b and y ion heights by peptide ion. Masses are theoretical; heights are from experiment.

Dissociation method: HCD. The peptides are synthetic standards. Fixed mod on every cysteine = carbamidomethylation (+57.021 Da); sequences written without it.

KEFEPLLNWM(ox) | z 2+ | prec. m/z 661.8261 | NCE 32
166.053,999 (y(1))
352.133,689 (y(2))
971.520,579 (b(8))
857.477,460 (b(7))
534.256,430 (b(4))
744.393,350 (b(6))
789.396,320 (y(6))
466.175,200 (y(3))
1157.599,180 (b(9))
258.145,170 (b(2))
405.213,100 (b(3))
631.309,60 (b(5))
579.260,50 (y(4))
692.344,30 (y(5))
486.263,10 (b(8)(2+))

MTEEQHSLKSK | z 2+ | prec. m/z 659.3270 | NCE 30
593.807,999 (y(10)(2+))
234.145,869 (y(2))
1085.559,579 (y(9))
699.415,509 (y(6))
147.113,500 (y(1))
562.356,490 (y(5))
543.283,400 (y(9)(2+))
233.095,370 (b(2))
956.516,330 (y(8))
1186.606,330 (y(10))
827.473,310 (y(7))
362.240,300 (y(3))
756.298,240 (b(6))
1084.509,240 (b(9))
586.274,220 (b(10)(2+))
843.330,130 (b(7))
619.239,70 (b(5))
491.181,60 (b(4))

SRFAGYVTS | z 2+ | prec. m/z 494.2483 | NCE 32
682.331,999 (b(6))
781.399,869 (b(7))
207.098,519 (y(2))
441.727,180 (b(8)(2+))
106.050,130 (y(1))
519.267,130 (b(5))
882.447,80 (b(8))
244.140,30 (b(2))
462.246,30 (b(4))
341.669,20 (b(6)(2+))
306.166,10 (y(3))

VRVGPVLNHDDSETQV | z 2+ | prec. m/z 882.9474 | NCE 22
824.408,999 (b(15)(2+))
760.379,290 (b(14)(2+))
709.855,190 (b(13)(2+))
833.413,150 (y(15)(2+))
347.193,120 (y(3))
721.472,110 (b(7))
835.515,100 (b(8))
246.145,90 (y(2))
608.388,90 (b(6))
930.380,90 (y(8))
1044.423,90 (y(9))
972.574,80 (b(9))
1202.628,80 (b(11))
1418.702,70 (b(13))
563.267,60 (y(5))
678.294,60 (y(6))
1087.601,60 (b(10))
1519.750,50 (b(14))
256.177,30 (b(2))
355.245,30 (b(3))
412.267,30 (b(4))
601.817,30 (b(11)(2+))
645.333,30 (b(12)(2+))
793.321,30 (y(7))
1157.507,30 (y(10))
1289.660,30 (b(12))
1509.718,30 (y(14))